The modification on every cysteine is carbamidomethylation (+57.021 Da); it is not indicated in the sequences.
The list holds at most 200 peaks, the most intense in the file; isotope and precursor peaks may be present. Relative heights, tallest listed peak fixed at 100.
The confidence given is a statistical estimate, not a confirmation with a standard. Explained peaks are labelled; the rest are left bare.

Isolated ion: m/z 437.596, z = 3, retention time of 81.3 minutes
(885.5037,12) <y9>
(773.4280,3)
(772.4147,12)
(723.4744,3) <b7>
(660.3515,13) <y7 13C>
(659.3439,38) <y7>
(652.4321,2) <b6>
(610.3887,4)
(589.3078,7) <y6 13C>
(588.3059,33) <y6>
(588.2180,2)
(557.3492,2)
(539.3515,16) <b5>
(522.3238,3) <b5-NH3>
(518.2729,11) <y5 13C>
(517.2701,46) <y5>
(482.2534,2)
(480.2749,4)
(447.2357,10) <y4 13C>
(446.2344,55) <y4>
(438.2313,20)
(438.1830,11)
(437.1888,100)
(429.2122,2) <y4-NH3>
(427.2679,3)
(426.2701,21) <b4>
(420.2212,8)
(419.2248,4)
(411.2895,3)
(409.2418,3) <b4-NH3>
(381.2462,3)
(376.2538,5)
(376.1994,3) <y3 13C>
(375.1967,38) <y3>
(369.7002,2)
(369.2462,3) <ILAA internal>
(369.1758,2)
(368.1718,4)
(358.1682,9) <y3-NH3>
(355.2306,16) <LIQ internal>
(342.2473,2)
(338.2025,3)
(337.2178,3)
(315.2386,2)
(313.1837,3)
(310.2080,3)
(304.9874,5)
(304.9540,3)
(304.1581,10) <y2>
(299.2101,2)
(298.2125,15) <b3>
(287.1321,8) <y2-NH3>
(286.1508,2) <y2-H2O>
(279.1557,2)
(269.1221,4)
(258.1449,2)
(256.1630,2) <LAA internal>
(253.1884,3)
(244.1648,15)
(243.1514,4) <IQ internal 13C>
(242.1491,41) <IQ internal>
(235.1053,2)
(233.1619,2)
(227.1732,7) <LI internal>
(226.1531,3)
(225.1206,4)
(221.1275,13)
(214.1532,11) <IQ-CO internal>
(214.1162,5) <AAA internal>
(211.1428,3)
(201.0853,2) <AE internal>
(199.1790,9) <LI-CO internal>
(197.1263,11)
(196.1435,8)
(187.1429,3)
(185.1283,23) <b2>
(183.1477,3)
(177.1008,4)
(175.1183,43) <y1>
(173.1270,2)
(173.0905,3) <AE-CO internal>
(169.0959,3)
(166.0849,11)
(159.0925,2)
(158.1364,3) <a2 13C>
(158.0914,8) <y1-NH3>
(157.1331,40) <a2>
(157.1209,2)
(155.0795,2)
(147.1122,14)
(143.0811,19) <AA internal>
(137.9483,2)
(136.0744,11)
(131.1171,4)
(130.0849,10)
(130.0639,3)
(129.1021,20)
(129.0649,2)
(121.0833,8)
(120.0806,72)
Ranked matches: {"ALIQILAAAAAER": "99%"}
Modified residues: none | Explained intensity: 56% | Backbone bonds with an ion: 11 of 12 | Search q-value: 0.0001 | From protein: Poly(ADP-ribose) glycohydrolase (Parg, O88622) | Position in protein: 876-888 | Protein's organism: Mus musculus | Measured neutral mass: 1309.766 Da | Order not shown by the fragments: A1-L2

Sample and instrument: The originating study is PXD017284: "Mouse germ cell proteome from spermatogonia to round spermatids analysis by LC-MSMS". Sample organism: Mus musculus. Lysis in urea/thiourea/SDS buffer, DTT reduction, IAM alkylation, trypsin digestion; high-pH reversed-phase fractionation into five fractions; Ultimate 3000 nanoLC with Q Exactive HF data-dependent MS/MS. Recorded for this sample: material: male germ cells; fraction: fraction 5. Protease used: trypsin. The instrument was Q Exactive HF, and the fragmentation method was HCD.